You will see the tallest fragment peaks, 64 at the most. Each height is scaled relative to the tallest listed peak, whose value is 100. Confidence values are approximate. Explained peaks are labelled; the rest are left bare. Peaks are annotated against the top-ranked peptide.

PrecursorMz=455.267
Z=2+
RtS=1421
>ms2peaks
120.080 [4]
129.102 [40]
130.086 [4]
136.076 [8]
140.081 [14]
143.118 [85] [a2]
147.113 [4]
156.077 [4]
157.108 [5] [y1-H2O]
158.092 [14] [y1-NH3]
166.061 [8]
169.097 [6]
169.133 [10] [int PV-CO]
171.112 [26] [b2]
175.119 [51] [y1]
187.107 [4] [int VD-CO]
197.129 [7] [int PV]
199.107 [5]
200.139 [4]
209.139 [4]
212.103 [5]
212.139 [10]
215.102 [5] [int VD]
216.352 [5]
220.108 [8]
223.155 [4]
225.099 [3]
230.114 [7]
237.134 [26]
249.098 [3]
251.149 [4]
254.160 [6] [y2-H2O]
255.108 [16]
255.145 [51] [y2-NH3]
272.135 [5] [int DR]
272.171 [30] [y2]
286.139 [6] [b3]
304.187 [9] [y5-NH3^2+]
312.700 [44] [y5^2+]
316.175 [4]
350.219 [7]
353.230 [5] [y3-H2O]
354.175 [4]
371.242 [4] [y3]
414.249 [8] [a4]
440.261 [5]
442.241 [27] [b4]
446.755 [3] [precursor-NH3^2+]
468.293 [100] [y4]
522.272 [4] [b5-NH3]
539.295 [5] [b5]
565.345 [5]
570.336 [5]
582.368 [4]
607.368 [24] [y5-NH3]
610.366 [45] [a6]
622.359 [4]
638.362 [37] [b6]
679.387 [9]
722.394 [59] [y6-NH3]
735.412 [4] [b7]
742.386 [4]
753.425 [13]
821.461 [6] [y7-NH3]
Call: AVDRPVPR
P(correct): 0.99
PTMs: none | Formula: C39H68N14O11 | Theoretical neutral mass: 908.5192 Da | Intensity explained: 73% | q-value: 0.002 | Precursor neutral mass: 908.519 Da

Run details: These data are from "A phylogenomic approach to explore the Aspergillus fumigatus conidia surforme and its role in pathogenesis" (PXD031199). Conditions of this sample: material: conidial surface peptides (trypsin shaving); medium: potato dextrose agar. Proteins were digested with trypsin. Source instrument: Q Exactive HF.